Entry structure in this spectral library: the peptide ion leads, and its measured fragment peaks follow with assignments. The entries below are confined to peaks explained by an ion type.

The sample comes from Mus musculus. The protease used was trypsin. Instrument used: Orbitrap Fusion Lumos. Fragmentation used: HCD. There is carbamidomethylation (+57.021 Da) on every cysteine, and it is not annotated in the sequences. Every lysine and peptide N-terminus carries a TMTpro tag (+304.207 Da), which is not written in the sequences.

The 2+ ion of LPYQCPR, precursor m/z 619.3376
(112.0868,4)[R-NH3 immonium] (158.0923,3)[y1-NH3] (175.1188,15)[y1] (255.1452,27)[y2-NH3] (272.1720,21)[y2]
(305.2146,25)[intact tag] (389.1818,18)[PYQ internal] (390.3035,32)[a1] (415.1755,12)[y3-NH3] (418.2987,82)[b1]
(432.2032,5)[y3] (543.2361,3)[y4-NH3] (549.2133,17)[PYQC internal] (560.2622,6)[y4] (650.4189,3)[a3]
(678.4146,16)[b3] (723.3263,3)[y5] (778.4791,5)[a4] (803.3513,18)[y6-NH3] (806.4730,15)[b4]
(820.3777,100)[y6] (938.5056,4)[a5] (966.5038,7)[b5]
Conf.: almost certain